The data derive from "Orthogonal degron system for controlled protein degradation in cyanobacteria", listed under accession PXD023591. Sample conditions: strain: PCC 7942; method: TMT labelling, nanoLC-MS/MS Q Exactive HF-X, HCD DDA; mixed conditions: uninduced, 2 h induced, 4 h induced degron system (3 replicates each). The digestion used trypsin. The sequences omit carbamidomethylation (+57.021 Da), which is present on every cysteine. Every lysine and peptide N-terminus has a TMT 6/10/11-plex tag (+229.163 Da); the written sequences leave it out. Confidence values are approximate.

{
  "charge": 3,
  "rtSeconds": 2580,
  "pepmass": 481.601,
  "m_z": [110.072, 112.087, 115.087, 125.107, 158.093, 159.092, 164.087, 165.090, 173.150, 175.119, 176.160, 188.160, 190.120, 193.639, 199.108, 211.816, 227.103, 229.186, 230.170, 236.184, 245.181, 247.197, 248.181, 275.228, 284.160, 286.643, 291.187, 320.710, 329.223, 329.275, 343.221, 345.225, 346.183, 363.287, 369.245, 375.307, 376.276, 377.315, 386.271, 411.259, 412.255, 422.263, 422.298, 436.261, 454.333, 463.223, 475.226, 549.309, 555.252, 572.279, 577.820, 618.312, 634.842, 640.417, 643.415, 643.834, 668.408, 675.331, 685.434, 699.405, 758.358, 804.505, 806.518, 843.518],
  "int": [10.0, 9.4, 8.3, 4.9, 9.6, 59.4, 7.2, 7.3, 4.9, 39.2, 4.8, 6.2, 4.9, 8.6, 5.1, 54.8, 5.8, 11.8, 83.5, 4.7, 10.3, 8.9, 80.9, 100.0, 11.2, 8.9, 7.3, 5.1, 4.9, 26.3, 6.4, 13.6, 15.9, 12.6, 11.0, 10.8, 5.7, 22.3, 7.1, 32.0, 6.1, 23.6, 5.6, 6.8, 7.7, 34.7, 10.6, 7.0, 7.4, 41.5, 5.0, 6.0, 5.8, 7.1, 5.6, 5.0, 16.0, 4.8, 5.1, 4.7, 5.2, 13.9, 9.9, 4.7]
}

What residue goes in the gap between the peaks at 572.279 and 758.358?
Spacing 186.079 -> tryptophan (W), residue mass 186.079.

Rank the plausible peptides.
RIWWPEGNR (firm)

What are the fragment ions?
{"112.09": "R-NH3 immonium", "158.09": "y1-NH3", "159.09": "W immonium", "175.12": "y1", "193.64": "b1++", "230.17": "intact tag", "286.64": "y5++", "343.22": "b3++", "346.18": "y3", "386.27": "b1", "436.26": "b4++", "475.23": "y4", "549.31": "b6++", "555.25": "y5-NH3", "572.28": "y5", "577.82": "b7++", "634.84": "b8++", "668.41": "b3-NH3", "685.43": "b3", "758.36": "y6"}

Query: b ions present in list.
b1, b3, b4, b6, b7 and b8.